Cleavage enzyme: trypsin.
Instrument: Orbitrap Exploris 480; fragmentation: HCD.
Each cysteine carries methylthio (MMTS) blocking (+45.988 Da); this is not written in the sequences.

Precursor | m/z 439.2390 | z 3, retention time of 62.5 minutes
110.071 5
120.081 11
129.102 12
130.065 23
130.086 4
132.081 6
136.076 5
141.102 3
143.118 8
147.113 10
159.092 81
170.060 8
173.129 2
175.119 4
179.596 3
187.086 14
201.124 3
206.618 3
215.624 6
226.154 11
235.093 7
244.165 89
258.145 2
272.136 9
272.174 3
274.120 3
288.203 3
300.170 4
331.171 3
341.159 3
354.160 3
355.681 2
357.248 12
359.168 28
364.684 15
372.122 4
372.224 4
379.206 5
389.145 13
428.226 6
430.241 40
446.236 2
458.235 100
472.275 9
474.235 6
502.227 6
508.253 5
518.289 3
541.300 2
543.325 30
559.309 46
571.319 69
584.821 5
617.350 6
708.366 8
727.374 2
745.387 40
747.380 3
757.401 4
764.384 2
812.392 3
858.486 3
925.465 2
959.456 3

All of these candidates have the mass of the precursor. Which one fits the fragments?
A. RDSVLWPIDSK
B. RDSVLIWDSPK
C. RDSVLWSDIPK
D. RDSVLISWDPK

C, peptide RDSVLWSDIPK. Match counts for b and y ions: 10 for A, 8 for B, 13 for C and 8 for D.

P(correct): 0.99
Peak identities: y1 = 147.113, y2 = 244.165, y3 = 357.248, y4 = 472.275, y5 = 559.309, y6 = 745.387, b2 = 272.136, b3 = 359.168, b4 = 458.235, b5 = 571.319, b6 = 757.401, b6 2+ = 379.206, b8 = 959.456, y1-H2O = 129.102, y1-NH3 = 130.086, y2-H2O = 226.154, y5-H2O = 541.300, y6-H2O = 727.374, y6-NH3 2+ = 364.684, b3-H2O = 341.159, a3 = 331.171, a4 = 430.241, a5 = 543.325, internal LW-CO = 272.174, internal WS = 274.120, internal LW = 300.170, internal WSD = 389.145, internal LWSD = 502.227, W immonium = 159.092